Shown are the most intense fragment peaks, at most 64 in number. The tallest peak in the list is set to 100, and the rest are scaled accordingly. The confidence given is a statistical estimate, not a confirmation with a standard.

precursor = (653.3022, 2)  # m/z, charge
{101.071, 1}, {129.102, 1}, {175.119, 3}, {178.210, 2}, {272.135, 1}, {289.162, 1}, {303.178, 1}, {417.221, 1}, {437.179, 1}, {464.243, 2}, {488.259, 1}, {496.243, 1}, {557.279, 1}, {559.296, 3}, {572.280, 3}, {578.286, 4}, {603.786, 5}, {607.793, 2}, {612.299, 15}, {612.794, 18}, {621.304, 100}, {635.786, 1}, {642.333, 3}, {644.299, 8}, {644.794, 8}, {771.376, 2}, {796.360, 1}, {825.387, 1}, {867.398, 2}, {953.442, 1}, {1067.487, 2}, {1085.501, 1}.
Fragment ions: no assignments
Likeliest peptide: none found
Observed mass: 1304.590 Da

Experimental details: The sample is from Borreliella burgdorferi. Sample conditions: run type: fraction series; strain: B31-5A4; extract: total proteome, high pH reversed-phase fractionation; fraction: fraction 9.